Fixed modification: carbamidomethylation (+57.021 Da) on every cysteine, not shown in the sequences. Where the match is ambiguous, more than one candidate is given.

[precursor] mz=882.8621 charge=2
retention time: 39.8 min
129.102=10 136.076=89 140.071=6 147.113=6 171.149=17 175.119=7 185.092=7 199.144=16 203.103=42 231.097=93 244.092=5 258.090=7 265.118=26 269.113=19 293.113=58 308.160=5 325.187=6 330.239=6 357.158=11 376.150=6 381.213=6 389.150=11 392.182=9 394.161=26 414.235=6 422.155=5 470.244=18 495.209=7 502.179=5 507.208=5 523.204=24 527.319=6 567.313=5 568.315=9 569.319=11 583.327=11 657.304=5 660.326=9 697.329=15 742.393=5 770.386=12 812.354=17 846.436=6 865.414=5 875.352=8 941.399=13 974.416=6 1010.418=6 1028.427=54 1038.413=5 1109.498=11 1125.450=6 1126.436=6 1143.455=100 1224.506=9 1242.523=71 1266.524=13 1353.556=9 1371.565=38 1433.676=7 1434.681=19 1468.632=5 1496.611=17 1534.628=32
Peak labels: 269.113: y2 +YS | 697.329: y6 | 812.354: y7 +D | 941.399: y8 +E | 1028.427: y9 +S | 1143.455: y10 +D | 1242.523: y11 +V | 1371.565: y12 +E | 1534.628: y13 +Y | 231.097: b2 +TE | 394.161: b3 +Y | 523.204: b4 +E | 1224.506: b10 | 1496.611: b13 +SGQ | 1010.418: y9-H2O | 1125.450: y10-H2O | 1126.436: y10-NH3 | 1353.556: y12-H2O | 376.150: b3-H2O | 203.103: a2 | 495.209: a4 | 265.118: int. EY-CO | 293.113: int. EY | 392.182: int. YEV | 422.155: int. EYE | 507.208: int. YEVD | 136.076: imm Y
Best match: TEYEVDSEDRSGQYS
Conf.: 99%
Chemical formula: C72H105N19O33
Calculated mass: 1763.7122 Da
Intensity explained: 72%
Bonds covered: 10 of 14
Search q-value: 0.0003
Measured neutral mass: 1763.710 Da
Cleavage: one end was not made by the enzyme

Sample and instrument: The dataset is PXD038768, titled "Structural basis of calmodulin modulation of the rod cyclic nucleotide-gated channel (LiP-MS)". Species: Bos taurus. Conditions of this sample: material: rod outer segment membranes. Enzyme used for proteolysis: trypsin. Measured on Orbitrap Exploris 480 (HCD).